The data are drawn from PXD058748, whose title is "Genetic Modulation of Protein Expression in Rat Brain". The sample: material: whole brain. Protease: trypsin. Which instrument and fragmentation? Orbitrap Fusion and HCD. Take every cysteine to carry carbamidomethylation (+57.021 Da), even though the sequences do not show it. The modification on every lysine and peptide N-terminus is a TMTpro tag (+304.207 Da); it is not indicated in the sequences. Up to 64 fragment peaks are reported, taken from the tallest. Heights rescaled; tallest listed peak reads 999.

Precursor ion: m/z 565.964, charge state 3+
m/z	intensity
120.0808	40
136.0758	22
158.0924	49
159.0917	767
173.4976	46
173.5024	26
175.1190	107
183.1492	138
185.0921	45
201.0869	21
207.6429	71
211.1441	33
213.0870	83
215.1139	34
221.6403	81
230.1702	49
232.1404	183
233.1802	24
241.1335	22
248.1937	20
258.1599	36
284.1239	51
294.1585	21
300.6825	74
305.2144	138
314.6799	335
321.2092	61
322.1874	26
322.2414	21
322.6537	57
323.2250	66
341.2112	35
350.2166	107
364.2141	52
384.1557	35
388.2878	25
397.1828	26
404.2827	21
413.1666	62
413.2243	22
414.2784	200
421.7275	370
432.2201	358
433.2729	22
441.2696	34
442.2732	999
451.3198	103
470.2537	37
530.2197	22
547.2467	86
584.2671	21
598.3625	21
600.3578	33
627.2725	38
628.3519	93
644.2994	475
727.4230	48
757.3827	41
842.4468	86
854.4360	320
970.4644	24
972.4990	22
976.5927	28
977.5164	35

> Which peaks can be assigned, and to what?
y1 at 175.1190 | y2 at 232.1404 | y4 at 432.2201 | y5 at 547.2467 | y6 at 644.2994 | y6++ at 322.6537 | y7 at 757.3827 | y8 at 854.4360 | b1 at 442.2732 | b1++ at 221.6403 | b2 at 628.3519 | b2++ at 314.6799 | b3 at 727.4230 | b3++ at 364.2141 | b4 at 842.4468 | b4++ at 421.7275 | b5++ at 470.2537 | y1-NH3 at 158.0924 | y2-NH3 at 215.1139 | y5-NH3 at 530.2197 | y6-NH3 at 627.2725 | a1 at 414.2784 | a2 at 600.3578 | int. PL-CO at 183.1492 | int. DP-CO at 185.0921 | int. AE at 201.0869 | int. PL at 211.1441 | int. DP at 213.0870 | int. PDA at 284.1239 | int. PDAE at 413.1666 | W immonium at 159.0917 | whole tag at 305.2144

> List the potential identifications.
1. HWVDPLPDAEGR, 99%

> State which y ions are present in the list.
y1, y2, y4, y5, y6, y7 and y8.

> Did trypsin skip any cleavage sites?
No site was missed.

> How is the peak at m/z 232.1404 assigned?
Ion: y2. m/z: 232.1404. Corresponds to the last 2 residues (GR), charge 1+.

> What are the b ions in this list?
b1, b2, b3, b4 and b5.